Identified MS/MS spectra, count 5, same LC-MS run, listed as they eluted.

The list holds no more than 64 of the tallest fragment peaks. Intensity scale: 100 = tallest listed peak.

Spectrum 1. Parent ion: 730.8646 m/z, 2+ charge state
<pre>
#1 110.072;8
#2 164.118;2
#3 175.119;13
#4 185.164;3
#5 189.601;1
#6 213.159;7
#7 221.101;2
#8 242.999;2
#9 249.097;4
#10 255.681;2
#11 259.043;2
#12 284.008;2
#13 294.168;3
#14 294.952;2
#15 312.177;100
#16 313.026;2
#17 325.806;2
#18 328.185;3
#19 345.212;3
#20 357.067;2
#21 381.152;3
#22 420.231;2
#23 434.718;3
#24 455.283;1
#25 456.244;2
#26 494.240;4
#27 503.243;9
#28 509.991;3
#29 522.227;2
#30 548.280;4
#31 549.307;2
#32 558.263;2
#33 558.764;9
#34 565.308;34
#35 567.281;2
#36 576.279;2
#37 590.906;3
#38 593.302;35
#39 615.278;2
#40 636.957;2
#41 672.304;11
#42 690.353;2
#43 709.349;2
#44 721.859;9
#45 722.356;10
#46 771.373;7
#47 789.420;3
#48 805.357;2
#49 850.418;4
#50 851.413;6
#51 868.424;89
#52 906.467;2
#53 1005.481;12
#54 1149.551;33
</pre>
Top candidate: VLDQHPVGTSDHR
Chance of being right: 99%
Intensity explained: 88%
Order not shown by the fragments: V1-L2, T9-D11
Fragment ions:
110.07 → immonium H
175.12 → y(1)
185.16 → a(2)
213.16 → b(2)
294.17 → y(2)-H2O
312.18 → y(2)
328.19 → b(3)
381.15 → internal DQH
434.72 → y(8)++
456.24 → b(4)
494.24 → y(9)-H2O++
503.24 → y(9)++
558.26 → y(10)-H2O++
558.76 → y(10)-NH3++
565.31 → a(5)
567.28 → y(10)++
576.28 → b(5)-NH3
593.30 → b(5)
615.28 → y(5)
672.30 → y(6)
690.35 → b(6)
721.86 → precursor-H2O++
722.36 → precursor-NH3++
771.37 → y(7)
789.42 → b(7)
850.42 → y(8)-H2O
868.42 → y(8)
1005.48 → y(9)
1149.55 → b(11)

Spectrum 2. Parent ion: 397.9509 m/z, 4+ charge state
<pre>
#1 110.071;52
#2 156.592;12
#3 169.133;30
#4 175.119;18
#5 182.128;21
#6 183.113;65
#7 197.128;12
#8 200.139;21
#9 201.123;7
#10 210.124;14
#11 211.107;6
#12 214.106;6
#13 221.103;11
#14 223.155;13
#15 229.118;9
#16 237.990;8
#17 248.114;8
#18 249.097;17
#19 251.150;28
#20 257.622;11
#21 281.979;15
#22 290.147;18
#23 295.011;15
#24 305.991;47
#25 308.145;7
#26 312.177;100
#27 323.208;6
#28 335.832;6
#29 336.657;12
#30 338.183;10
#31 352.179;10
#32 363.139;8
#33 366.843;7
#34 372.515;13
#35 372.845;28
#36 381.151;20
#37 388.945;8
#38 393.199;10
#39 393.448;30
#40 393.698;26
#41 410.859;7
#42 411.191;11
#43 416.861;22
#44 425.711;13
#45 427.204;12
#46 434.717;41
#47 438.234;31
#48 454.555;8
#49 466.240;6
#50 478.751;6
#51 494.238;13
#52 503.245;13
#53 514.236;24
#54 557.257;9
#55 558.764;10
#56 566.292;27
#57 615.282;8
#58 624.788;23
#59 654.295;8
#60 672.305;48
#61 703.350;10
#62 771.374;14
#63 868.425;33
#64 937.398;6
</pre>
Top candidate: QVLDQHPVGTSDHR
Chance of being right: 99%
Intensity explained: 69%
Order not shown by the fragments: Q1-V2, D4-Q5
Fragment ions:
110.07 → immonium H
156.59 → y(2)++
169.13 → internal PV-CO
175.12 → y(1)
197.13 → internal PV
200.14 → a(2)
201.12 → internal LD-CO
210.12 → b(2)-H2O
211.11 → b(2)-NH3
214.11 → y(3)++
229.12 → internal LD
257.62 → y(4)++
290.15 → y(8)+++
308.15 → y(5)++
312.18 → y(2)
323.21 → b(3)-H2O
335.83 → y(9)+++
336.66 → y(6)++
352.18 → b(6)-H2O++
381.15 → internal DQH
393.45 → precursor-H2O++++
393.70 → precursor-H2O++++ isotope
416.86 → y(11)+++
425.71 → y(8)-H2O++
427.20 → y(3)
434.72 → y(8)++
438.23 → b(4)-H2O
454.56 → y(12)+++
478.75 → b(9)-H2O++
494.24 → y(9)-H2O++
503.25 → y(9)++
514.24 → y(4)
557.26 → internal PVGTSD
558.76 → y(10)-NH3++
566.29 → b(5)-H2O
615.28 → y(5)
624.79 → y(11)++
654.30 → y(6)-H2O
672.31 → y(6)
703.35 → b(6)-H2O
771.37 → y(7)
868.43 → y(8)

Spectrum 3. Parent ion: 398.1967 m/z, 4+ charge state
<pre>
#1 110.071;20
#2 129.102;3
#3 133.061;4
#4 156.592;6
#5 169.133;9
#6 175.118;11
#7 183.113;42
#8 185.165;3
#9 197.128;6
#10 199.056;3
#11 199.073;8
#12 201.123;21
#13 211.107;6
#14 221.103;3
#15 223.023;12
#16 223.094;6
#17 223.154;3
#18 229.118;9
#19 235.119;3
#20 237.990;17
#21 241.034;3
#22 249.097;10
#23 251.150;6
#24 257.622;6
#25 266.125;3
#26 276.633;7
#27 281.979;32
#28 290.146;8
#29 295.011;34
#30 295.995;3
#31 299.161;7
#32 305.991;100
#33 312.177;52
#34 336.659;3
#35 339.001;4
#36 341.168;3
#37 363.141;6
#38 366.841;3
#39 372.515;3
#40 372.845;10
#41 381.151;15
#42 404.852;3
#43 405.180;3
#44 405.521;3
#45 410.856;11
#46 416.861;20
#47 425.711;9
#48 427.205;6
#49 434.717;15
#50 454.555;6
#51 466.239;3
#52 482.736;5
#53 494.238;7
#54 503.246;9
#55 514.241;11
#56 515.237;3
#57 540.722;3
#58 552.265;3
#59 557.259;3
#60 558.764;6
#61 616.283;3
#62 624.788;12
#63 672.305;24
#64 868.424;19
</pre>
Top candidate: Q(deam)VLDQHPVGTSDHR
Chance of being right: 99%
Intensity explained: 47%
Order not shown by the fragments: Q1-V2, D4-Q5, P7-V8, G9-T10
Fragment ions:
110.07 → immonium H
156.59 → y(2)++
169.13 → internal PV-CO
175.12 → y(1)
197.13 → internal PV
201.12 → a(2)
211.11 → b(2)-H2O
229.12 → b(2)
235.12 → internal HP
257.62 → y(4)++
266.13 → internal QH
290.15 → y(8)+++
312.18 → y(2)
336.66 → y(6)++
341.17 → y(12)++++
381.15 → internal DQH
416.86 → y(11)+++
425.71 → y(8)-H2O++
427.21 → y(3)
434.72 → y(8)++
454.56 → y(12)+++
494.24 → y(9)-H2O++
503.25 → y(9)++
514.24 → y(4)
557.26 → internal PVGTSD
558.76 → y(10)-NH3++
624.79 → y(11)++
672.31 → y(6)
868.42 → y(8)

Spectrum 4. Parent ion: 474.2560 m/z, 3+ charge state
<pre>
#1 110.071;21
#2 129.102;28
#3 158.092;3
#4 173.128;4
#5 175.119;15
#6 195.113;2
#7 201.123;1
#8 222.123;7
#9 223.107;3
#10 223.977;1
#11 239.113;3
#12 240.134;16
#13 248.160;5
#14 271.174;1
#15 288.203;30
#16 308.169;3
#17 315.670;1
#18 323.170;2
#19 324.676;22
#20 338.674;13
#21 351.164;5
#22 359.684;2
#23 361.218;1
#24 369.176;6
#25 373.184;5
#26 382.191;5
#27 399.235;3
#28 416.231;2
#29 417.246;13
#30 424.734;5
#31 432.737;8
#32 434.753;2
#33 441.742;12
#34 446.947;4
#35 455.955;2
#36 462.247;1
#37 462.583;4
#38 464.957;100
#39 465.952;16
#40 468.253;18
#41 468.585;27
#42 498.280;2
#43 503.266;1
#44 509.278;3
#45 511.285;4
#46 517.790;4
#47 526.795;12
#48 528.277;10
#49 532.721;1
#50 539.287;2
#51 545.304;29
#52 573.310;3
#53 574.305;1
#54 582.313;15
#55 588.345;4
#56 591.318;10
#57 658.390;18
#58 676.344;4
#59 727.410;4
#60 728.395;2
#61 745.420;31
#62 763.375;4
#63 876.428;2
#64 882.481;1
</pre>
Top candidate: (pyro)-QKEGLHSLQEIR
Chance of being right: 99%
Intensity explained: 63%
Order not shown by the fragments: Q1-K2
Fragment ions:
110.07 → immonium H
158.09 → y(1)-NH3
173.13 → internal SL-CO
175.12 → y(1)
201.12 → internal SL
222.12 → b(2)-H2O
223.11 → b(2)-NH3
240.13 → b(2)
271.17 → y(2)-NH3
288.20 → y(2)
308.17 → internal GLH
338.67 → b(6)++
351.16 → b(3)-H2O
369.18 → b(3)
373.18 → b(7)-H2O++
382.19 → b(7)++
399.24 → y(3)-H2O
417.25 → y(3)
432.74 → y(7)-H2O++
441.74 → y(7)++
468.25 → precursor-H2O+++
468.59 → precursor-NH3+++
498.28 → y(8)++
511.29 → a(5)
517.79 → y(9)-H2O++
526.80 → y(9)++
528.28 → y(4)-NH3
539.29 → b(5)
545.30 → y(4)
582.31 → y(10)-H2O++
591.32 → y(10)++
658.39 → y(5)
676.34 → b(6)
727.41 → y(6)-H2O
728.40 → y(6)-NH3
745.42 → y(6)
763.38 → b(7)
882.48 → y(7)

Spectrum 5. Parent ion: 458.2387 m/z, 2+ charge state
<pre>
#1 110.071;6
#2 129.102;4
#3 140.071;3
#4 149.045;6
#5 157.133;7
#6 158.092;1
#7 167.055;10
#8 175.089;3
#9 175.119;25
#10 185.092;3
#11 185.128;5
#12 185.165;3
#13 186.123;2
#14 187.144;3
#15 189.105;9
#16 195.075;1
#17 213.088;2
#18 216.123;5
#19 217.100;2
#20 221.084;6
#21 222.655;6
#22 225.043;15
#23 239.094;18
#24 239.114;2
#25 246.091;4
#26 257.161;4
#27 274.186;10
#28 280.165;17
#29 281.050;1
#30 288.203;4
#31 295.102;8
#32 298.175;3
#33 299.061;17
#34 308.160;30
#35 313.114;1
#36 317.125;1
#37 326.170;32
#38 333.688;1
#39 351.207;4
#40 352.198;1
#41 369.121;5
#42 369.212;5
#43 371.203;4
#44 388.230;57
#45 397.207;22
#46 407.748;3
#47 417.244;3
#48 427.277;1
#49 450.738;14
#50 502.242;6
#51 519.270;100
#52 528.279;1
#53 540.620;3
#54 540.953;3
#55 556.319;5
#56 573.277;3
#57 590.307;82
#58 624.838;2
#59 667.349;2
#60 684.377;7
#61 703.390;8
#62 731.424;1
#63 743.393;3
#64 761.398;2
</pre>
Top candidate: (pyro)-QTLAMNVR
Chance of being right: 99%
Intensity explained: 67%
Order not shown by the fragments: Q1-T2
Fragment ions:
157.13 → internal LA-CO
158.09 → y(1)-NH3
175.12 → y(1)
185.09 → a(2)
185.13 → internal LA
195.08 → b(2)-H2O
213.09 → b(2)
246.09 → internal MN
257.16 → y(2)-NH3
274.19 → y(2)
298.18 → a(3)
308.16 → b(3)-H2O
317.13 → internal AMN
326.17 → b(3)
352.20 → y(6)++
369.21 → a(4)
371.20 → y(3)-NH3
388.23 → y(3)
397.21 → b(4)
502.24 → y(4)-NH3
519.27 → y(4)
573.28 → y(5)-NH3
590.31 → y(5)
703.39 → y(6)

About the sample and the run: Species of origin: Homo sapiens. Dissociation method: HCD.